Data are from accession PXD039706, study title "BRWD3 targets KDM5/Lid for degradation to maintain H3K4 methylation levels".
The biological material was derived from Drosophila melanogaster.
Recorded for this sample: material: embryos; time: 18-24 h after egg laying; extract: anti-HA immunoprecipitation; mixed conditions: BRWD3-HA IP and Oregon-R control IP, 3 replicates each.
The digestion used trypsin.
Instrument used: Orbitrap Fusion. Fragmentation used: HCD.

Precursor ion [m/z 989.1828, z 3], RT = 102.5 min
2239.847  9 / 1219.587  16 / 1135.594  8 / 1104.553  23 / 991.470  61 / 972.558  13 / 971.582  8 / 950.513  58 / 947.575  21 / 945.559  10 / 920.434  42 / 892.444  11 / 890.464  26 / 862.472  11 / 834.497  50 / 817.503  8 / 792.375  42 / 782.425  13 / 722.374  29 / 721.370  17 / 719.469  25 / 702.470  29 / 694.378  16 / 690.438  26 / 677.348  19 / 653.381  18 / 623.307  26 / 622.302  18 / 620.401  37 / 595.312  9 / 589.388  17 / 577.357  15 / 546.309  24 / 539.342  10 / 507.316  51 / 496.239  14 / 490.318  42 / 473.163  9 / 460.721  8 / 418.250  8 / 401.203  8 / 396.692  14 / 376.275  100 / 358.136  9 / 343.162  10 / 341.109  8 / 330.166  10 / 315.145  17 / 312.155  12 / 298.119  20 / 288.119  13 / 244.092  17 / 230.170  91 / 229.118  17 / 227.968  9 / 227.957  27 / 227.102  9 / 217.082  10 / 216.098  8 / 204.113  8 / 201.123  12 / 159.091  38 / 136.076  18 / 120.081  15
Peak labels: [(376.275, "y1"), (230.170, "whole tag"), (991.470, "b7"), (507.316, "y2"), (834.497, "y5"), (792.375, "b5"), (920.434, "b6"), (620.401, "y3"), (719.469, "y4"), (546.309, "b3"), (1104.553, "b8"), (947.575, "y6"), (677.348, "b4"), (1219.587, "b9"), (312.155, "int IDT-H2O"), (892.444, "a6"), (343.162, "int NDL"), (330.166, "int IDT"), (473.163, "int DQND"), (358.136, "int DQN"), (418.250, "b2"), (401.203, "int AIDT")]
Ranking:
1. (+229.16)-STQMDQAIDTLDQNDLIDVLMK(+229.16), confident
PTMs: a TMT 6/10/11-plex tag on the N-terminus and a TMT 6/10/11-plex tag on K22
Formula: C120[13C]8H215N29[15N]2O44S2
Matched intensity: 49%
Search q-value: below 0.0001
Source protein: Actin-related protein 2/3 complex subunit 5 (Arpc5, Q9VQD8)
Residues: 87-108
Organism: Drosophila melanogaster
Residues the ladder does not order: S1-T2, T10-L16